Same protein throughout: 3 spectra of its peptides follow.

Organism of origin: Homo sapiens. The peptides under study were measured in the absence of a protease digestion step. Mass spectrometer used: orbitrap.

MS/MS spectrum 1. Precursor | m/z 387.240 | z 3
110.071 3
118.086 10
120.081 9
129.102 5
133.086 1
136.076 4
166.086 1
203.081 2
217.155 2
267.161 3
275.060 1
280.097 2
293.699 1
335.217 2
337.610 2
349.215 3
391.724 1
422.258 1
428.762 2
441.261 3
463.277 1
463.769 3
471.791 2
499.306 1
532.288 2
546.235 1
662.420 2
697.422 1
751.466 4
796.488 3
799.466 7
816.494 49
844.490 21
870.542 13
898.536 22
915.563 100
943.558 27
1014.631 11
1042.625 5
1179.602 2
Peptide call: RRKQQFVVV
Confidence in the match: 99%
Next best: none
Peaks accounted for:
| m/z | ion |
|---|---|
| 118.086 | y(1) |
| 120.081 | Imm-F |
| 217.155 | y(2) |
| 349.215 | b(5)++ |
| 463.277 | b(7)-H2O++ |
| 463.769 | b(7)-NH3++ |
| 532.288 | KQQF internal |
| 697.422 | b(5) |
| 816.494 | a(6) |
| 844.490 | b(6) |
| 915.563 | a(7) |
| 943.558 | b(7) |
| 1014.631 | a(8) |
| 1042.625 | b(8) |

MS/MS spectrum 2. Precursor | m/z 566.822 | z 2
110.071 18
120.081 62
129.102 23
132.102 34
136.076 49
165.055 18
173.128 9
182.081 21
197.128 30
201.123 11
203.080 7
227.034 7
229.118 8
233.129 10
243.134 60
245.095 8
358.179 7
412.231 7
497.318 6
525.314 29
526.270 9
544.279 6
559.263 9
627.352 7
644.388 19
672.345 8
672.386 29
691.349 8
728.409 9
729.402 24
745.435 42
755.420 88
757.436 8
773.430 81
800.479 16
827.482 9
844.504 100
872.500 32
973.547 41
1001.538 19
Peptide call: RPGTLFTVEL
Confidence in the match: 99%
Next best: none
Peaks accounted for:
| m/z | ion |
|---|---|
| 120.081 | Imm-F |
| 132.102 | y(1) |
| 173.128 | TV-CO internal |
| 201.123 | TV internal |
| 229.118 | VE internal |
| 243.134 | y(2)-H2O |
| 412.231 | b(4) |
| 497.318 | a(5) |
| 525.314 | b(5) |
| 644.388 | a(6) |
| 672.386 | b(6) |
| 745.435 | a(7) |
| 755.420 | b(7)-H2O |
| 773.430 | b(7) |
| 844.504 | a(8) |
| 872.500 | b(8) |
| 973.547 | a(9) |
| 1001.538 | b(9) |

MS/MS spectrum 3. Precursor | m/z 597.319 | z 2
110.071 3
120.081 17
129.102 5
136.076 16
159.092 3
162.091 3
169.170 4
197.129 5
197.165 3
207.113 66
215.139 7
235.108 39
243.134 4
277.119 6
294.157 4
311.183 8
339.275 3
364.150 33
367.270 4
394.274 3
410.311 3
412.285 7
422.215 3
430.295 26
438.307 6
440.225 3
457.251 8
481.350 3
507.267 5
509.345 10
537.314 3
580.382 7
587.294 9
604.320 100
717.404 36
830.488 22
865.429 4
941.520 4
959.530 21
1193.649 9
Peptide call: SFEILPGRQF
Confidence in the match: 99%
Next best: none
Peaks accounted for:
| m/z | ion |
|---|---|
| 120.081 | Imm-F |
| 207.113 | a(2) |
| 215.139 | EI-CO internal |
| 235.108 | b(2) |
| 243.134 | EI internal |
| 277.119 | y(2)-NH3 |
| 311.183 | PGR internal |
| 364.150 | b(3) |
| 507.267 | y(4) |
| 587.294 | y(5)-NH3 |
| 604.320 | y(5) |
| 717.404 | y(6) |
| 830.488 | y(7) |
| 941.520 | y(8)-H2O |
| 959.530 | y(8) |

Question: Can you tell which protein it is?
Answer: 3'-5' exoribonuclease HELZ2 (HELZ2, Q9BYK8).